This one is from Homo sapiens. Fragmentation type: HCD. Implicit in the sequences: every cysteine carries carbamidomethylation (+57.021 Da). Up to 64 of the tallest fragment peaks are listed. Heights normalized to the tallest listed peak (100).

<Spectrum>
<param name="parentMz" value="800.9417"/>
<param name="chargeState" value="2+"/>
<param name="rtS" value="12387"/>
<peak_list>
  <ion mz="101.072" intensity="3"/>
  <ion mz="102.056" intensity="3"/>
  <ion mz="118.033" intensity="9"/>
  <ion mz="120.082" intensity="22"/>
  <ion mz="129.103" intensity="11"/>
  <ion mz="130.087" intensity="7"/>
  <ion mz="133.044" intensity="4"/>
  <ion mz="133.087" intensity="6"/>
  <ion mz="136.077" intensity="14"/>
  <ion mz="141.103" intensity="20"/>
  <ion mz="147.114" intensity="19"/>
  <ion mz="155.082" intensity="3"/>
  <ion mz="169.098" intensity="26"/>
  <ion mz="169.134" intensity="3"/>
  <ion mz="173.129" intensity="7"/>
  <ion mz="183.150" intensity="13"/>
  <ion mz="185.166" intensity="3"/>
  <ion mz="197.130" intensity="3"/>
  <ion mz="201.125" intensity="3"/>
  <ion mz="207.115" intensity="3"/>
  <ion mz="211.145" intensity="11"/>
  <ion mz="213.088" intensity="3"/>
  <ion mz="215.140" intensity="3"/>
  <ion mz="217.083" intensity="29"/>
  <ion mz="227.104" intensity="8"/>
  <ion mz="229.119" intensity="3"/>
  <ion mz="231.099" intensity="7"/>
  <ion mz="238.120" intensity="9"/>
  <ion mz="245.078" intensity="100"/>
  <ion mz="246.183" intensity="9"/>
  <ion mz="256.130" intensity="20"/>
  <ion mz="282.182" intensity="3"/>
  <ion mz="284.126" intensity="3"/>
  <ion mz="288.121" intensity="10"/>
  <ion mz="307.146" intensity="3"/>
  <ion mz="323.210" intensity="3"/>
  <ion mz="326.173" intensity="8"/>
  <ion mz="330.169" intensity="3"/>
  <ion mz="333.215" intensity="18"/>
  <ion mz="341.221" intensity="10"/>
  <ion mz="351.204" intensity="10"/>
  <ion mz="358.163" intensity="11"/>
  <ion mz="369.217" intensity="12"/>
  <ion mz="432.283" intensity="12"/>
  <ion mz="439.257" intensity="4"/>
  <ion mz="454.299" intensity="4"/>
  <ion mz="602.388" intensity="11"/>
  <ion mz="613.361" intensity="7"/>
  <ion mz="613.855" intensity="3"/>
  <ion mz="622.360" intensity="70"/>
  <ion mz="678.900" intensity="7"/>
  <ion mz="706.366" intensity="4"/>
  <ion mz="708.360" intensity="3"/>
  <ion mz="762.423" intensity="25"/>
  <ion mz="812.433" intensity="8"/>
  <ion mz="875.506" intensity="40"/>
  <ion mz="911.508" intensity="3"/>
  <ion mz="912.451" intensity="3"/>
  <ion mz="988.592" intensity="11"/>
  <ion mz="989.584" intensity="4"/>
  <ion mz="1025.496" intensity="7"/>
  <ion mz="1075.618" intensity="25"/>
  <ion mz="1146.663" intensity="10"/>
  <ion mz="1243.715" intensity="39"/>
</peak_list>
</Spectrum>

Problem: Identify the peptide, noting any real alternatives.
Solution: DELPASILCGIVSVK
Chance of being right: 99%

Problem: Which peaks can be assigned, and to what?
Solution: 102.056 = E immonium; 129.103 = y1-H2O; 130.087 = y1-NH3; 133.044 = C(cam) immonium; 141.103 = int. PA-CO; 147.114 = y1; 169.098 = int. PA; 173.129 = int. SI-CO; 183.150 = int. LP-CO; 201.125 = int. SI; 211.145 = int. LP; 217.083 = a2; 238.120 = int. PAS-H2O; 245.078 = b2; 246.183 = y2; 256.130 = int. PAS; 282.182 = int. LPA; 330.169 = a3; 333.215 = y3; 358.163 = b3; 369.217 = int. LPAS; 432.283 = y4; 602.388 = y6; 613.361 = y12-H2O^2; 622.360 = y12^2; 678.900 = y13^2; 708.360 = b7-H2O; 762.423 = y7; 875.506 = y8; 988.592 = y9; 1075.618 = y10; 1146.663 = y11; 1243.715 = y12

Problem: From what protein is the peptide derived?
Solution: Flavin-containing monooxygenase 3 (FMO3, P31513), residues 286 to 300.

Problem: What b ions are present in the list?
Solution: b2 and b3.